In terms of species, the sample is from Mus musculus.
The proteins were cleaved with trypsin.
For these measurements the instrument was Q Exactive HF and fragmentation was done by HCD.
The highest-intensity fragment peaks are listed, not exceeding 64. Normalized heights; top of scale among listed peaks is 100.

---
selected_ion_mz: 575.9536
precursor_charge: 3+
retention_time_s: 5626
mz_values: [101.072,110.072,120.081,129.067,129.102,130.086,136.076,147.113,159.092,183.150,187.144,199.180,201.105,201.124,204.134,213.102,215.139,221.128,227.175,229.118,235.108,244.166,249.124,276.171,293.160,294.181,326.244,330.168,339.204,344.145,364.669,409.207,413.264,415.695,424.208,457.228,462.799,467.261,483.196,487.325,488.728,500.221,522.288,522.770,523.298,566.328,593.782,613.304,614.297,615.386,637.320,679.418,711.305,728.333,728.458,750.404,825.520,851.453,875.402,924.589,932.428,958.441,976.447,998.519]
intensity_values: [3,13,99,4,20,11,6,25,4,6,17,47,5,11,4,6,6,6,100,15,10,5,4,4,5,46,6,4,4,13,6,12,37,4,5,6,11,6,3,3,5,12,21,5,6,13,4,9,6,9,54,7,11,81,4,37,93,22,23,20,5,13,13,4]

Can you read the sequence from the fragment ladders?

The precursor ion (m/z 575.9536, charge 3+) has a neutral mass of 1724.839 Da.

y series (read from the C-terminus; start 19.018, water plus a proton):
y1 147.113: +128.095 = K
y2 294.181: +147.068 = F
y3 409.207: +115.026 = D
y4 522.288: +113.081 = L/I
y5 637.320: +115.032 = D
y6 750.404: +113.084 = L/I
y7 851.453: +101.049 = T
y8 998.519: +147.066 = F
How far from the last y ion to MH+? 727.33 = a gap, not read here

Take a proton (1.007) as the start and read the b series from the N-terminus:
b ion 500.221: +499.214 = a gap, not read here
b ion 613.304: +113.083 = L/I
b ion 728.333: +115.029 = D
b ion 875.402: +147.069 = F
b ion 976.447: +101.045 = T

That gives <gap 499.214>LDFTLDLDFK; these steps do not settle the rest. L = Leu or Ile.

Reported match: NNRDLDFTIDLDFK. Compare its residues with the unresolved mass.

499.214 Da is NNRD, whose residues add up to 499.214.
Whole peptide: calculated 1724.837 Da, measured 1724.839.

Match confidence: 99%
Identified fragments: 120.081 (immonium F); 129.102 (y1-H2O); 130.086 (y1-NH3); 147.113 (y1); 187.144 (internal TI-CO); 201.124 (internal DL-CO); 215.139 (internal TI); 221.128 (internal FT-CO); 229.118 (internal DL); 249.124 (internal FT); 276.171 (y2-H2O); 294.181 (y2); 330.168 (internal TID); 344.145 (internal DLD); 364.669 (b6^2); 409.207 (y3); 457.228 (internal IDLD); 483.196 (b4-NH3); 488.728 (b8^2); 500.221 (b4); 522.288 (y4); 593.782 (b10-H2O^2); 613.304 (b5); 637.320 (y5); 711.305 (b6-NH3); 728.333 (b6); 750.404 (y6); 851.453 (y7); 875.402 (b7); 958.441 (b8-H2O); 976.447 (b8); 998.519 (y8)
Looks chimeric with: ILVPIQQVLK (2+, m/z 575.88): 227.175 (b2); 326.244 (b3); 487.325 (y4); 615.386 (y5); 825.520 (y7); 924.589 (y8)